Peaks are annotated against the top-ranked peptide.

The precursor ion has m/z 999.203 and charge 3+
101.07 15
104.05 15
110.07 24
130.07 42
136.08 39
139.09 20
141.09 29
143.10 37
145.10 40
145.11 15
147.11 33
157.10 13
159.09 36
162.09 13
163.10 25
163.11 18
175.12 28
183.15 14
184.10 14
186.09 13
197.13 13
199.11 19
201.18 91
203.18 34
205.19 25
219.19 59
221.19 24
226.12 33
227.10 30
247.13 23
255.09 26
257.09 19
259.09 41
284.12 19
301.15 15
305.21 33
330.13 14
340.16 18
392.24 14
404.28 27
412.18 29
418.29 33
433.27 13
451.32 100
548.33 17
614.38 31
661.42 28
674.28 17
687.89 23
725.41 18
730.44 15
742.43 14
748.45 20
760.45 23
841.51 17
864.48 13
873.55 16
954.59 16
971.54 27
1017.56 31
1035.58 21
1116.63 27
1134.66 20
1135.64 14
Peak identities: 451.32 y1, 614.38 y2, 742.43 y3, 841.51 y4, 954.59 y5, 392.24 b1, 548.33 b3, 661.42 b4, 748.45 b5, 1035.58 b7, 1134.66 b8, 725.41 y3-NH3, 730.44 b5-H2O, 1017.56 b7-H2O, 1116.63 b8-H2O, 284.12 int(PEG), 412.18 int(PEGQ), 674.28 int(PEGQFD), 101.07 imm. Q, 136.08 imm. Y, 159.09 imm. W, 305.21 whole tag
Candidates:
1. [+304.2054]-SVGLSWTVPEGQFDSFIVQYK[+304.2054] (prob. 0.99)
Elemental formula: C126[13C]14H211N31[15N]2O39 | Calculated monoisotopic mass: 2994.5952 Da | Explained intensity: 35% | Bond coverage: 11 of 20 | From protein: Tenascin-X (TNXB, P22105) | Taxon: Homo sapiens | Order not shown by the fragments: V2-G3, W6-T7, P9-F16

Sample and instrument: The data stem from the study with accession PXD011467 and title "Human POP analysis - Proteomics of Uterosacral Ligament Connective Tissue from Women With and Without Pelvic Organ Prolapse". This sample is of Homo sapiens origin. The sample: material: uterosacral ligament connective tissue. enzyme=trypsin. Instrument | Q Exactive.